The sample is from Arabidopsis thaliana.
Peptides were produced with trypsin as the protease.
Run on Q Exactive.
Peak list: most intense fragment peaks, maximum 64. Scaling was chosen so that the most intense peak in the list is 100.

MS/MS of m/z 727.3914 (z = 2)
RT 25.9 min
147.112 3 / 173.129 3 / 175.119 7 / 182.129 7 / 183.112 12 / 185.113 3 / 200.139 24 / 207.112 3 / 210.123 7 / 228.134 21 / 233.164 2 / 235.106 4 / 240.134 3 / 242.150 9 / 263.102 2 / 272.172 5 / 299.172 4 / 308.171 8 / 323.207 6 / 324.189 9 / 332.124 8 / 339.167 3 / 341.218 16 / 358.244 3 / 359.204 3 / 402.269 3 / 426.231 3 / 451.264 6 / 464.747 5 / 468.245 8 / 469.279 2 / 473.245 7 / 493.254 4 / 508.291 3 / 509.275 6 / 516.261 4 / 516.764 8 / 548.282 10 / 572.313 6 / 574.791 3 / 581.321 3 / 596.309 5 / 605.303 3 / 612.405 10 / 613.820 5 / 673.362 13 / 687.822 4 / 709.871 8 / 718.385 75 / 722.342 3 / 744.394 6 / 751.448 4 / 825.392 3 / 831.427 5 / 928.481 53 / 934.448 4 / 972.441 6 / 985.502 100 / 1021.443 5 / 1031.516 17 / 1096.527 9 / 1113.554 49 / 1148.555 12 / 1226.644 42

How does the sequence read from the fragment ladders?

Precursor: m/z 727.3914; charge: 2+; neutral mass: 1452.768 Da.

y ladder as read from the C-terminus, with water plus a proton (19.018) as the base:
y1 175.119: +156.101 = R
y2 272.172: +97.053 = P
y3 359.204: +87.032 = S
y4 473.245: +114.041 = N
y5 572.313: +99.068 = V
y6 673.362: +101.049 = T
y7 744.394: +71.032 = A
y8 831.427: +87.033 = S
y9 928.481: +97.054 = P
y10 985.502: +57.021 = G
y11 1113.554: +128.052 = Q
y12 1226.644: +113.090 = L/I
Spacing between the final y ion and MH+: 227.13 = a gap that could be A + R, or L/I + N, or Q + V

b-ion series, N-terminus onward, starting at 1.007 (a proton):
b2 228.134: +227.127 = a gap that could be A + R, or L/I + N, or Q + V
b3 341.218: +113.084 = L/I
b4 469.279: +128.061 = Q

Result: [227.127 Da]LQGPSATVNSPR, incomplete where a mass is shown. L = Leu or Ile.

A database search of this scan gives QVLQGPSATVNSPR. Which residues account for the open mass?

- QV: calculated 227.127, observed 227.127
The whole peptide comes to 1452.768 Da, against 1452.768 measured.

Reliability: 0.99
Matched peaks:
175.12  y1
200.14  a2
210.12  b2-H2O
228.13  b2
242.15  internal-LQ
272.17  y2
299.17  internal-LQG
323.21  b3-H2O
324.19  b3-NH3
341.22  b3
359.20  y3
451.26  b4-H2O
464.75  y9^2
469.28  b4
473.25  y4
493.25  y10^2
508.29  b5-H2O
509.28  b5-NH3
548.28  y11-H2O^2
572.31  y5
605.30  y12-NH3^2
613.82  y12^2
673.36  y6
718.39  precursor-H2O^2
744.39  y7
831.43  y8
928.48  y9
985.50  y10
1096.53  y11-NH3
1113.55  y11
1226.64  y12